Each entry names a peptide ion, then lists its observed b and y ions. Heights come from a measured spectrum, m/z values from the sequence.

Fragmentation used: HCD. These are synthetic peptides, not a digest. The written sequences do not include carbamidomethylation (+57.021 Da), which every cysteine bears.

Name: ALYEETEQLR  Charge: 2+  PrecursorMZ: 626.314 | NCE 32
175.119	170	y1
185.128	390	b2
288.203	100	y2
323.680	10	y5(2+)
348.192	120	b3
416.262	170	y3
477.234	40	b4
534.254	80	y8(2+)
545.304	200	y4
646.352	579	y5
775.394	999	y6
904.437	949	y7
1067.500	849	y8

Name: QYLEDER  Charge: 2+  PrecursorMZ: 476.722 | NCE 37
175.119	250	y1
292.129	20	b2
304.162	999	y2
419.188	200	y3
548.231	320	y4
661.315	370	y5
824.378	60	y6

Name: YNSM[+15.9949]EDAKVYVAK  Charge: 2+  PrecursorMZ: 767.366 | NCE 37
147.113	500	y1
218.150	999	y2
278.114	539	b2
317.218	340	y3
365.146	190	b3
480.282	440	y4
511.779	50	y9(2+)
579.350	260	y5
628.813	70	y11(2+)
707.445	150	y6
778.482	270	y7
893.509	220	y8
955.383	100	b8
1022.552	220	y9
1054.451	120	b9
1256.619	50	y11

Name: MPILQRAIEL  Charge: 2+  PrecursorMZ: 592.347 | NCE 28
132.102	71	y1
229.101	129	b2
261.145	82	y2
342.185	341	b3
370.218	24	b6(2+)
374.229	24	y3
405.736	118	b7(2+)
455.269	71	b4
462.278	129	b8(2+)
526.827	999	y9(2+)
601.367	118	y5
729.425	376	y6
739.428	35	b6
810.465	106	b7
842.509	764	y7
923.549	306	b8
955.594	494	y8
1052.646	552	y9

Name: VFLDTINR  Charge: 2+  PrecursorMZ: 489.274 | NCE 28
175.119	20	y1
247.144	539	b2
289.162	30	y2
360.228	30	b3
366.206	30	y6(2+)
402.246	50	y3
439.740	60	y7(2+)
475.255	20	b4
503.294	210	y4
618.321	480	y5
731.405	999	y6
878.473	190	y7

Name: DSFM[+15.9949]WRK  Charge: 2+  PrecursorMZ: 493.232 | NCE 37
147.113	254	y1
203.066	412	b2
303.214	365	y2
318.668	238	y4(2+)
350.135	95	b3
392.202	333	y5(2+)
435.718	254	y6(2+)
489.293	888	y3
636.329	999	y4
783.397	365	y5

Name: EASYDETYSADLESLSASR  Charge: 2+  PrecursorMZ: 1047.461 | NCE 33
175.119	80	y1
201.087	110	b2
262.151	90	y2
288.119	150	b3
333.188	100	y3
420.220	310	y4
451.182	10	b4
533.304	100	y5
566.209	60	b5
620.336	390	y6
695.252	40	b6
749.379	250	y7
796.300	30	b7
862.463	450	y8
977.490	430	y9
1048.527	450	y10
1135.559	999	y11
1298.622	579	y12
1399.670	360	y13
1528.713	110	y14
1643.740	90	y15

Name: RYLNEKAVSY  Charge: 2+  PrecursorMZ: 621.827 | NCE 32
182.081	210	y1
269.113	470	y2
320.172	40	b2
368.182	30	y3
402.722	80	b6(2+)
433.256	130	b3
438.240	999	b7(2+)
487.775	460	b8(2+)
531.291	130	b9(2+)
547.299	210	b4
567.314	20	y5
676.341	559	b5
804.436	450	b6
875.473	330	b7
974.542	160	b8